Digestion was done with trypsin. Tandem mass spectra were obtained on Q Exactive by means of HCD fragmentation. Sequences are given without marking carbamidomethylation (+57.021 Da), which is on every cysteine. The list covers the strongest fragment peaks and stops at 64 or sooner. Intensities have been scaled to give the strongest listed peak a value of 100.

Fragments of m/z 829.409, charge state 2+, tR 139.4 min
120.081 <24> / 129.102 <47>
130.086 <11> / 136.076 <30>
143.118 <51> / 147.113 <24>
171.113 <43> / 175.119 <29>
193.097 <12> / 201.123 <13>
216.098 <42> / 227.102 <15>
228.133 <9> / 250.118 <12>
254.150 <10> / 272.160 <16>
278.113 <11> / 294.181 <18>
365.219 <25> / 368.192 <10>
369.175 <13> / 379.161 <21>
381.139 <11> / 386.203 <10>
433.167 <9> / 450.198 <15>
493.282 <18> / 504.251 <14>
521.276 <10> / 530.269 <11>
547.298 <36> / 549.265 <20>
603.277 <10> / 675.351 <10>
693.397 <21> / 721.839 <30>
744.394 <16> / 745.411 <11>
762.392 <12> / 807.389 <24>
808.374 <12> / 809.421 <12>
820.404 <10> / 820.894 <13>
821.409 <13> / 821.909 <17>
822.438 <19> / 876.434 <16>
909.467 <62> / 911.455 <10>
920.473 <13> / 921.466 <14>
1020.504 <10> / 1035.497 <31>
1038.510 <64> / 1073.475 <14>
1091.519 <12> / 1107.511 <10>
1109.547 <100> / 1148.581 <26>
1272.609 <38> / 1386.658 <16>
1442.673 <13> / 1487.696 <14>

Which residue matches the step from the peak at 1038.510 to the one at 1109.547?
A gap of 71.037 fits alanine (A), residue mass 71.037.

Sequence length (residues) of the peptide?
The peptide is 15 residues long.

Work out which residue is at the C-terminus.
Residue: lysine (K).

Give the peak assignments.
y1 +K 147.113 | y2 +F 294.181 | y3 +A 365.219 | y4 +Q 493.282 | y6 +SL 693.397 | y7 +E 822.438 | y8 +S 909.467 | y9 +E 1038.510 | y10 +A 1109.547 | y11 +Y 1272.609 | y12 +N 1386.658 | y13 +T 1487.696 | b2 +AV 171.113 | b3 +T 272.160 | b4 +N 386.203 | b5 +Y 549.265 | y1-H2O 129.102 | y1-NH3 130.086 | y9-H2O 1020.504 | b3-H2O 254.150 | b4-H2O 368.192 | b4-NH3 369.175 | b6-NH3 603.277 | a2 143.118 | prec-H2O²⁺ 820.404 | prec-NH3²⁺ 820.894 | internal VT 201.123 | internal TN 216.098 | internal NY-CO 250.118 | internal NY 278.113 | internal TNY 379.161 | internal TNYA 450.198 | Imm-F 120.081 | Imm-Y 136.076

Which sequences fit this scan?
  AVTNYAESESLQAFK - almost certain

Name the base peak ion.
At m/z 1109.547 the ion is y10, which denotes the last 10 residues (AESESLQAFK), charge 1+.